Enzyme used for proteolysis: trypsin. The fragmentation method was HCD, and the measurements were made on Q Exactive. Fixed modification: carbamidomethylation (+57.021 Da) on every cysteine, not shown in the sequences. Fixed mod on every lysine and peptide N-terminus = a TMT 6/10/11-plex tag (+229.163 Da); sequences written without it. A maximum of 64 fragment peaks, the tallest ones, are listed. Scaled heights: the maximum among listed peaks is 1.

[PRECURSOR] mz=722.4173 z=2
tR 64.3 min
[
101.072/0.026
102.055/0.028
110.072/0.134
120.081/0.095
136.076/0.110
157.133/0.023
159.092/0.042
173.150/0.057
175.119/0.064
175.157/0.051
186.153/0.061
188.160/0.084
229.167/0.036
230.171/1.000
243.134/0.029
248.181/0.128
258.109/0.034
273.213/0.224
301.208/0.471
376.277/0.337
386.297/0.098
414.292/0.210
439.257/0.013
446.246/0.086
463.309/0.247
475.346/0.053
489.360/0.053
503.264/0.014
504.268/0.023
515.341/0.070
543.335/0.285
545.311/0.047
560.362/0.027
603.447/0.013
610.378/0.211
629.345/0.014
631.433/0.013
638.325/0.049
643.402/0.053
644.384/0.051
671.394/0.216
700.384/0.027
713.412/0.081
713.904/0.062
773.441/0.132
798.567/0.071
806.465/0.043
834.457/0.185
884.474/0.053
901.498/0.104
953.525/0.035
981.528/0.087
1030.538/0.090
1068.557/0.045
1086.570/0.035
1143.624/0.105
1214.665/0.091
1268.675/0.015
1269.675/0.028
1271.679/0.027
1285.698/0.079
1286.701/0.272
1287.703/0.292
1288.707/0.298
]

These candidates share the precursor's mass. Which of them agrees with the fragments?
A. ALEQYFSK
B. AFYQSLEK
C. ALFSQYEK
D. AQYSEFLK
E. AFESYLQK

Option A, ALEQYFSK. Compare the matched b and y ions: 14 for A, 4 for B, 6 for C, 5 for D and 4 for E.

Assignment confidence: 99%
Interpreted peaks: 101.072 -> immonium Q; 102.055 -> immonium E; 120.081 -> immonium F; 136.076 -> immonium Y; 230.171 -> intact tag; 243.134 -> int LE; 258.109 -> int EQ; 273.213 -> a1; 301.208 -> b1; 376.277 -> y1; 386.297 -> a2; 414.292 -> b2; 463.309 -> y2; 515.341 -> a3; 543.335 -> b3; 610.378 -> y3; 643.402 -> a4; 671.394 -> b4; 713.412 -> precursor-H2O++; 713.904 -> precursor-NH3++; 773.441 -> y4; 806.465 -> a5; 834.457 -> b5; 884.474 -> y5-NH3; 901.498 -> y5; 953.525 -> a6; 981.528 -> b6; 1030.538 -> y6; 1068.557 -> b7; 1143.624 -> y7